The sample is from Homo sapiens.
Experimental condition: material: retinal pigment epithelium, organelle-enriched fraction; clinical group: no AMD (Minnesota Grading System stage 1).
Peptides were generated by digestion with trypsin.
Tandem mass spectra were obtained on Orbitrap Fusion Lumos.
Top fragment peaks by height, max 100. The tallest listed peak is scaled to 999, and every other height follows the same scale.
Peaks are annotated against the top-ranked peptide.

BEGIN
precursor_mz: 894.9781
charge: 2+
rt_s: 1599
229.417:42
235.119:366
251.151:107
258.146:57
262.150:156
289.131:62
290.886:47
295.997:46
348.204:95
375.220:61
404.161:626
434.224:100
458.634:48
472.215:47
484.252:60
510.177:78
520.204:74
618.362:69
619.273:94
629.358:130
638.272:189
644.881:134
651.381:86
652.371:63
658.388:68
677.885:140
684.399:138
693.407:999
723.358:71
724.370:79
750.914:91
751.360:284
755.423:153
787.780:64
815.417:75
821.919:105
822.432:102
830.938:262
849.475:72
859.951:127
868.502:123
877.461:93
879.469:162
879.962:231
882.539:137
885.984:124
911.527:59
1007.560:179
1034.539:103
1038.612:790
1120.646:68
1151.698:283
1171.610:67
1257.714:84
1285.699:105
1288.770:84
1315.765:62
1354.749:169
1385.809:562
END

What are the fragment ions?
235.119 [internal PH], 251.151 [internal HI], 258.146 [y2-H2O], 289.131 [b2], 348.204 [internal PHI], 404.161 [b3], 434.224 [y4], 510.177 [internal C[Carbamidomethyl]DPH], 618.362 [y5], 638.272 [b5], 644.881 [y11^2+], 684.399 [y12-H2O^2+], 693.407 [y12^2+], 750.914 [y13^2+], 751.360 [b6], 755.423 [y6], 821.919 [b14^2+], 822.432 [y14-NH3^2+], 830.938 [y14^2+], 868.502 [y7], 885.984 [precursor-H2O^2+], 1034.539 [b9], 1038.612 [y9], 1151.698 [y10], 1171.610 [b10], 1288.770 [y11], 1385.809 [y12]

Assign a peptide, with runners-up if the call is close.
* KC[Carbamidomethyl]DPHIGLLHR[Dimethyl]GTEK	90%